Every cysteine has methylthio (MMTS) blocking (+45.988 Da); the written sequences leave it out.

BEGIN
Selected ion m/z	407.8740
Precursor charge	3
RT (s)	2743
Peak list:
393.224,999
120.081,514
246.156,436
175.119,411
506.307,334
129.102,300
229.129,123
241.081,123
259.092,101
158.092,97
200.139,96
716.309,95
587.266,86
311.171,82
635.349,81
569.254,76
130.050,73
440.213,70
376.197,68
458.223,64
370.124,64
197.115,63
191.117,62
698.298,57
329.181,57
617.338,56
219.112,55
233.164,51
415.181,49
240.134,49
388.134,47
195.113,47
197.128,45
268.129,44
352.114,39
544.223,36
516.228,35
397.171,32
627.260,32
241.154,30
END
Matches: {"AKEEEELFAR": 0.99}
Molecular formula: C53H84N14O19
Theoretical neutral mass: 1220.6037 Da
Precursor error: -2.9 ppm
Share of listed intensity explained: 84%
Bond coverage: 8 of 9
Measured neutral mass: 1220.600 Da
Order not fixed by the main ion series: A1-K2
Peak labels:
175.12: y1
246.16: y2
393.22: y3
197.12: y3 2+
506.31: y4
635.35: y5
200.14: b2
329.18: b3
458.22: b4
587.27: b5
716.31: b6
158.09: y1-NH3
229.13: y2-NH3
376.20: y3-NH3
617.34: y5-H2O
311.17: b3-H2O
440.21: b4-H2O
569.25: b5-H2O
698.30: b6-H2O
191.12: internal-FA-CO
219.11: internal-FA
241.08: internal-EE-H2O
259.09: internal-EE
370.12: internal-EEE-H2O
388.13: internal-EEE
516.23: internal-KEEE
120.08: Imm-F

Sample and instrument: Sample from Marchantia polymorpha. The digestion used trypsin. Run on Orbitrap Exploris 480, fragmented with HCD.